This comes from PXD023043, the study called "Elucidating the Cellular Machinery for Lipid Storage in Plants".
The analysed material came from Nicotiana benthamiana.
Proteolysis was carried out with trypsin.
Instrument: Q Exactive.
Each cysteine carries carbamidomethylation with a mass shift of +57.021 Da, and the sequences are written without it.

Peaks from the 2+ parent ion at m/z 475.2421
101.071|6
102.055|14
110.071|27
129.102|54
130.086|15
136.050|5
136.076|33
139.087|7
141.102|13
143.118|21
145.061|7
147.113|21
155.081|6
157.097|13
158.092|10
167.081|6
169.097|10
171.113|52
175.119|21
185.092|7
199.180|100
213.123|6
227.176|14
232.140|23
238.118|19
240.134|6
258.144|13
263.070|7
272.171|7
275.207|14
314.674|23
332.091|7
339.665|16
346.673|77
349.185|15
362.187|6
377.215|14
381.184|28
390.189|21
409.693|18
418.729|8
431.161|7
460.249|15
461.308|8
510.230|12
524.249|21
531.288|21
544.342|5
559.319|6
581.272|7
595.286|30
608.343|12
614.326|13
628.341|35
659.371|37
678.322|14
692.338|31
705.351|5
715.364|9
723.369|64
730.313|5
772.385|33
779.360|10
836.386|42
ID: IGSPAM[Oxidation]TTR (very strong, 99%)
Monoisotopic mass: 948.4699 Da | Intensity explained: 41% | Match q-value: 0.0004 | Precursor neutral mass: 948.470 Da | Stretches of unproven order: none
Labelled peaks:
y(6)++	346.673
b(2)	171.113
y(8)	836.386
y(6)-CH4SO	628.341
y(6)	692.338
y(5)	595.286
y(7)-H2O++	381.184
y(6)-CH4SO++	314.674
a(2)	143.118
y(7)++	390.189
y(1)	175.119
y(5)-CH4SO	531.288
y(4)	524.249
y(8)-H2O++	409.693
y(4)-CH4SO	460.249
y(3)	377.215
b(3)	258.144
y(1)-NH3	158.092
b(3)-H2O	240.134